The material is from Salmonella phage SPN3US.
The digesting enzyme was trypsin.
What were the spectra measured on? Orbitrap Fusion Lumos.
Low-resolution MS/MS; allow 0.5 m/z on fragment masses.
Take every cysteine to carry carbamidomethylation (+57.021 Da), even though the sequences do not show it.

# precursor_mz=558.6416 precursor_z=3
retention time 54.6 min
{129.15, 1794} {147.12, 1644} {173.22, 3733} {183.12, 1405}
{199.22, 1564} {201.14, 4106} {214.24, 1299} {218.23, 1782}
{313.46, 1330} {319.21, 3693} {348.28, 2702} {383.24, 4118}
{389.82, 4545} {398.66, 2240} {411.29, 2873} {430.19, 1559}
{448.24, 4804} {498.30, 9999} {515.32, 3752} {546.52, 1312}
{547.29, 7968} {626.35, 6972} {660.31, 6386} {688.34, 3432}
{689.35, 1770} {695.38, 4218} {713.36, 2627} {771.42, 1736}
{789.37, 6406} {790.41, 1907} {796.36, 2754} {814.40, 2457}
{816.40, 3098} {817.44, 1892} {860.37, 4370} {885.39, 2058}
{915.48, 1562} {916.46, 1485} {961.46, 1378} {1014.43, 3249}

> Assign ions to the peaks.
129.15 (a1 or y1-H2O), 147.12 (y1), 218.23 (y2), 319.21 (y3), 383.24 (b3), 398.66 (b7-H2O^2), 430.19 (y4-H2O), 448.24 (y4), 498.30 (b4), 547.29 (y5), 626.35 (b5), 660.31 (y6), 695.38 (b6-H2O), 713.36 (b6), 771.42 (y7-H2O), 789.37 (y7), 790.41 (y7 isotope), 796.36 (b7-H2O), 814.40 (b7), 860.37 (y8), 885.39 (b8), 961.46 (y9), 1014.43 (b9)

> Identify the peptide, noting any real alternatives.
RLIDQSTAEIVETAK, confident

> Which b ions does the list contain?
b3, b4, b5, b6, b7, b8 and b9.

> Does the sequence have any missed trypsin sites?
Cleavage was missed after R1, for a total of 1.

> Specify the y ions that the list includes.
y1, y2, y3, y4, y5, y6, y7, y8 and y9.

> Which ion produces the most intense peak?
That's b4 at m/z 498.30, in other words the first 4 residues (RLID), charge 1+.